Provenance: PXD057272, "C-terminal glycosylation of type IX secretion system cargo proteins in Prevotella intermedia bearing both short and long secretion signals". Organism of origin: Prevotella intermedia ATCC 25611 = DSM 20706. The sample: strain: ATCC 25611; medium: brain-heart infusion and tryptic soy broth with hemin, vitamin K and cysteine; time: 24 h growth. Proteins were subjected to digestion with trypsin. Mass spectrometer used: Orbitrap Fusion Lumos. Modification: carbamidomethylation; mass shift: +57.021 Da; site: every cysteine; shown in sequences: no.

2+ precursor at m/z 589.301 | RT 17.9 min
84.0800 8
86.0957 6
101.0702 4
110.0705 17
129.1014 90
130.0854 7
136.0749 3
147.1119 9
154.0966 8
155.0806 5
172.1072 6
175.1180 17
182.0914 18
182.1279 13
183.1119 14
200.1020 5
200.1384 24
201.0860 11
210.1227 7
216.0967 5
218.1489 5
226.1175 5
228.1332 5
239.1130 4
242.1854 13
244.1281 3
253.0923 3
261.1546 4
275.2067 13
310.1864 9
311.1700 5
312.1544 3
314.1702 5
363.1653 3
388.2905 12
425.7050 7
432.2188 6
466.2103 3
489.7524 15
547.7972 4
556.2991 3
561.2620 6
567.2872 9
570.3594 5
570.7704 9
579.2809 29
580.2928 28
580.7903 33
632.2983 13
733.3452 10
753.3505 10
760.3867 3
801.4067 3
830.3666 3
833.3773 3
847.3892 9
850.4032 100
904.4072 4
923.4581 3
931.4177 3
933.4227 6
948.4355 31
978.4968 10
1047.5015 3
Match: QAKPGEYTQR
Estimated probability: 99%
Theoretical neutral mass: 1176.5887 Da | Matched intensity: 39% | Cleavages seen: 5 of 9 | Source protein: tRNA modification GTPase MnmE (mnmE, Q5XW13) | Order not shown by the fragments: Q1-A2, G5-E6, Y7-Q9
Explained peaks: 175.1180 y1 +R; 567.2872 y4 +YTQ; 753.3505 y6 +GE; 850.4032 y7 +P; 425.7050 y7 2+; 978.4968 y8 +K; 489.7524 y8 2+; 200.1020 b2 +QA; 833.3773 y7-NH3; 182.0914 b2-H2O; 310.1864 b3-H2O; 311.1700 b3-NH3; 101.0702 a1; 172.1072 a2; 580.2928 prec-H2O 2+; 580.7903 prec-NH3 2+; 84.0800 imm(K-NH3); 136.0749 imm(Y)
Probable co-eluting peptide: QVTNTAEQER, charge 2, m/z 588.28; its peaks: 228.1332 b2; 432.2188 y3; 561.2620 y4; 632.2983 y5; 733.3452 y6; 847.3892 y7; 948.4355 y8; 1047.5015 y9